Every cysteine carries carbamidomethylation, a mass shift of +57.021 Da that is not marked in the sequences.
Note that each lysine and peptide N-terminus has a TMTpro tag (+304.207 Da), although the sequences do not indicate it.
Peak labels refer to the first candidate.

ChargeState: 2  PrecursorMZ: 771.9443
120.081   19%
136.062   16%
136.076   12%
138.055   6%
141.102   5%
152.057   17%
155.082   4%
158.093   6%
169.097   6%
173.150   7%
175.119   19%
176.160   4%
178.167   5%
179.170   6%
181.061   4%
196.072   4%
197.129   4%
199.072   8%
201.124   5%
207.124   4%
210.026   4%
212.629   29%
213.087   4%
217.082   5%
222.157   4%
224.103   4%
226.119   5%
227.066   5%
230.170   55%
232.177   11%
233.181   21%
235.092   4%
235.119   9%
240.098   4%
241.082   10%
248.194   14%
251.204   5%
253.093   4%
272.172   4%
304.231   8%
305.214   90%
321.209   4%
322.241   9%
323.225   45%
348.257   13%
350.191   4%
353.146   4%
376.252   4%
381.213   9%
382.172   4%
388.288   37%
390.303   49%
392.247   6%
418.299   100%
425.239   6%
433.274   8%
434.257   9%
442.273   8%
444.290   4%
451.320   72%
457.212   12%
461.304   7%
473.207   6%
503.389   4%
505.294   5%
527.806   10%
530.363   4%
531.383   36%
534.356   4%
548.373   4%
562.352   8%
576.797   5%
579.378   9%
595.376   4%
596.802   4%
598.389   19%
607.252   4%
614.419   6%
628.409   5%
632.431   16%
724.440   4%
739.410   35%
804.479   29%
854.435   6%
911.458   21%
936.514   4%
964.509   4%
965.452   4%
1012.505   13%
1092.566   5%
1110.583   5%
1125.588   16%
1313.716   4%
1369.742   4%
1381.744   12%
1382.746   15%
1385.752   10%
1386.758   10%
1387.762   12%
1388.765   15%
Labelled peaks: b1 418.299, tag ion 305.214, y1 451.320, a1 390.303, b2 531.383, y3 739.410, b5 804.479, y5 911.458, b3 632.431, y7 1125.588, y6 1012.505, y2 579.378, y2-NH3 562.352, b3-H2O 614.419, y4 854.435, b7 1092.566, b6 964.509, a6 936.514, a2 503.389
Match: LLTGDCQK - 99%
Calculated monoisotopic mass: 1541.8733 Da
Error: +0.5 ppm
Bond coverage: 7 of 7
From protein: Glutamate-rich WD repeat-containing protein 1 (Grwd1, Q810D6)
Organism: Mus musculus
Order not shown by the fragments: none

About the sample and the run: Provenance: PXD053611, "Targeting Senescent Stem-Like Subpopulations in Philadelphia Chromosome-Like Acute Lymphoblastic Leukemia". Origin (species): Mus musculus. Sample conditions: run type: fraction series; material: leukemia cells from xenograft; health: CRLF2-rearranged Ph-like B-cell acute lymphoblastic leukemia; treatment: ruxolitinib in vivo; extract: TiO2 phosphopeptide enrichment; mixed channels: ruxolitinib 0, 3, 7, 28, 56 days in two xenograft models; fraction: 18. The protease here was trypsin. Measured on Q Exactive HF (HCD).